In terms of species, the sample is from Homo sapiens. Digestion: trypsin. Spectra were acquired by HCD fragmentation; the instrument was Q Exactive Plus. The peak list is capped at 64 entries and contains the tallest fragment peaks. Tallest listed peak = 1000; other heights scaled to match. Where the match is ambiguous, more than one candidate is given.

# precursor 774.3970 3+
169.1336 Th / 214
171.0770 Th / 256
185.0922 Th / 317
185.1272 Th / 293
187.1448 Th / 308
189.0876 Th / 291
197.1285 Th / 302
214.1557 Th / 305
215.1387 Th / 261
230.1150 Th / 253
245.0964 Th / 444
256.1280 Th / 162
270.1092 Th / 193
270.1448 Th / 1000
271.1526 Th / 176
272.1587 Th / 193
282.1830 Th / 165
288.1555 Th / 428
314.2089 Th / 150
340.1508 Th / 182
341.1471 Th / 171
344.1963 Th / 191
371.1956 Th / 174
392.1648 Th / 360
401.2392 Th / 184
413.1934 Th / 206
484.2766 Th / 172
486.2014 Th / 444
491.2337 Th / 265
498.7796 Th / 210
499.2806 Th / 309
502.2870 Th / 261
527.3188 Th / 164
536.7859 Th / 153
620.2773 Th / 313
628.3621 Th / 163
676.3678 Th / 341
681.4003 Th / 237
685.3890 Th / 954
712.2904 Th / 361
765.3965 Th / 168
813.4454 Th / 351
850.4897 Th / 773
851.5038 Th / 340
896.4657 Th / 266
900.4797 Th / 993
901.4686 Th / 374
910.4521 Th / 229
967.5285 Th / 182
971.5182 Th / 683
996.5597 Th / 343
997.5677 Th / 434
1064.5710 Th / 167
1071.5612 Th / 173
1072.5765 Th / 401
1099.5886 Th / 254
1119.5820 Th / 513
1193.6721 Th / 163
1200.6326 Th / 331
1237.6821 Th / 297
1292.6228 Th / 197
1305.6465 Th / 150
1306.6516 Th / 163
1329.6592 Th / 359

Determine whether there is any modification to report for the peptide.
Yes, specifically oxidation on M7 and a heavy SILAC label on R21.

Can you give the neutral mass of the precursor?
It comes to 2320.169 Da, via (m/z − 1.00728) × 3.

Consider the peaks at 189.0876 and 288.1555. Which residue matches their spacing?
A difference of 99.0679 is observed; it matches valine (V), residue mass 99.0684.

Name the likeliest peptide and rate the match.
STVLTPM[Oxidation]FVETQASQGTLQTR[Label:13C(6)15N(4)] (very high)

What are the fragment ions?
b3-H2O at 270.1448, y8 at 900.4797, y6 at 685.3890, y9 at 971.5182, b3 at 288.1555, int. PM[Oxidation]F at 392.1648, y12 at 1329.6592, y7 at 813.4454, y11 at 1200.6326, int. PM[Oxidation]FVE at 620.2773, y1 at 185.1272, b2 at 189.0876, int. PM[Oxidation]FV at 491.2337, b5 at 502.2870, b2-H2O at 171.0770, y10 at 1099.5886, y16++ at 910.4521, int. GTL at 272.1587, b4 at 401.2392, b5-H2O at 484.2766, y4 at 527.3188, y5 at 628.3621, int. TVL at 314.2089

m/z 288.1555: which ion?
The ion observed at m/z 288.1555 is b3. It represents the first 3 residues (STV), charge 1+.

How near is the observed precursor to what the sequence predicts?
Calculated m/z: 774.3942; error: +3.6 ppm.